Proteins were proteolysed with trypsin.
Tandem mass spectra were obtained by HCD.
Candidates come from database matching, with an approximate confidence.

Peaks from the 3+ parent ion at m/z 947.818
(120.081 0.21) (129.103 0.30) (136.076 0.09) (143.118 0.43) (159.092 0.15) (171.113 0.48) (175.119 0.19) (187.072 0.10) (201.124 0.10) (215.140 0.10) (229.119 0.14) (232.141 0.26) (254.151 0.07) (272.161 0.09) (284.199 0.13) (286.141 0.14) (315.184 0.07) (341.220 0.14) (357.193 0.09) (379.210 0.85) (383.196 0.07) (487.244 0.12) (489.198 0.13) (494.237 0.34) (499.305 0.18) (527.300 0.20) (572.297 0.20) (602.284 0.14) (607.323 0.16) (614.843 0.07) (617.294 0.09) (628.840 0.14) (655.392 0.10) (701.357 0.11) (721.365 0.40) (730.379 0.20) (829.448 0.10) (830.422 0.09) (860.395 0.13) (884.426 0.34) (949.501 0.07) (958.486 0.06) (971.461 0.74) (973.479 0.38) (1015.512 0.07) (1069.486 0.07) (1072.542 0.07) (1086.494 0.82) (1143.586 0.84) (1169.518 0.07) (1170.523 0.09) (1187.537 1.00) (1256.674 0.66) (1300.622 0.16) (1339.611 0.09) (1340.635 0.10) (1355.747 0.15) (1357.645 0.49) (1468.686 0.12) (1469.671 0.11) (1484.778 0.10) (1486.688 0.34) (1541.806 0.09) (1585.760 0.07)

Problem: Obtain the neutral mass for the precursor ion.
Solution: 2840.432 Da, obtained as 3 × (m/z − 1.00728).

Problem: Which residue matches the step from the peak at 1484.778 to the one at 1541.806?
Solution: The residue matching the gap of 57.028 is glycine (G), residue mass 57.021.

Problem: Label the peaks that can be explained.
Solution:
175.119 y1 +R
232.141 y2 +G
379.210 y3 +F
494.237 y4 +D
607.323 y5 +L
721.365 y6 +N
884.426 y7 +Y
971.461 y8 +S
1086.494 y9 +D
1187.537 y10 +T
1300.622 y11 +L
1357.645 y12 +G
1486.688 y13 +E
1585.760 y14 +V
171.113 b2 +AV
284.199 b3 +L
341.220 b4 +G
527.300 b5 +W
655.392 b6 +K
1143.586 b10
572.297 b10(2+)
1256.674 b11 +L
628.840 b11(2+)
1355.747 b12 +V
1484.778 b13 +E
1541.806 b14 +G
1169.518 y10-H2O
1468.686 y13-H2O
1469.671 y13-NH3
143.118 a2
499.305 a5
187.072 int EG
201.124 int DL-CO
215.140 int LT
229.119 int DL
254.151 int GLT-H2O
272.161 int GLT
286.141 int VEG
315.184 int WK
357.193 int LGW
489.198 int PEFD
602.284 int PEFDL
701.357 int PEFDLV
120.081 Imm-F
136.076 Imm-Y
159.092 Imm-W
1170.523 y10-H2O iso1

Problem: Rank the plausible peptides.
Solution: AVLGWKPEFDLVEGLTDSYNLDFGR
Conf.: good, 90%

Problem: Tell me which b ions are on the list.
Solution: b2, b3, b4, b5, b6, b10, b11, b12, b13 and b14.